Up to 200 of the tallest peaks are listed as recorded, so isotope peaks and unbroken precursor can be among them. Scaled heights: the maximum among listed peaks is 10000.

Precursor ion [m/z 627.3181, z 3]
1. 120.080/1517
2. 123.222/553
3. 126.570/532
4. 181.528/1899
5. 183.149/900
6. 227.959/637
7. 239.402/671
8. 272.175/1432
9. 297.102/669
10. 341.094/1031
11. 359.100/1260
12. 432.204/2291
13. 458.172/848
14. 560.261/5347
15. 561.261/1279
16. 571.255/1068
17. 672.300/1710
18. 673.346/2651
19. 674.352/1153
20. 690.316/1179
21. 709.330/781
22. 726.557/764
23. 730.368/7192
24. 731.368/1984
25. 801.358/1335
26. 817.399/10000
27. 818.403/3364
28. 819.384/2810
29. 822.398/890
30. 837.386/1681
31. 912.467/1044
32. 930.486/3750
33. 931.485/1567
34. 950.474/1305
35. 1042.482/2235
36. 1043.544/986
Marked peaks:
* 272.175 = y2 +PR
* 432.204 = y3 +C[+57.0215]
* 560.261 = y4 +Q
* 673.346 = y5 +I
* 730.368 = y6 +G
* 817.399 = y7 +S
* 930.486 = y8 +L
* 690.316 = b6
* 837.386 = b7 +F
* 950.474 = b8 +L
* 912.467 = y8-H2O
* 359.100 = b3-H2O
* 458.172 = b4-H2O
* 571.255 = b5-H2O
* 672.300 = b6-H2O
* 819.384 = b7-H2O
* 120.080 = imm. F
* 561.261 = y4 M+1
* 674.352 = y5 M+1
* 731.368 = y6 M+1
* 818.403 = y7 M+1
* 931.485 = y8 M+1
Interpretation: ESC[+57.0215]VITFLLSGIQC[+57.0215]PR
Match probability: 99%
Alternatives: none close
Elemental formula: C81H134N22O25S2
Calculated monoisotopic mass: 1878.9332 Da
Precursor error: -0.4 ppm
Share of listed intensity explained: 80%
Bonds covered: 9 of 15
Order not shown by the fragments: E1-T6, P15-R16

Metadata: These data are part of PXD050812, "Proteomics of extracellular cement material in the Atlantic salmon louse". The material is from Lepeophtheirus salmonis. Sample details: material: cement (egg string material); time: adult female; extract: SDS-PAGE gel band at 100 kDa. Digestion: trypsin. MS/MS on Orbitrap Eclipse, fragmentation by HCD.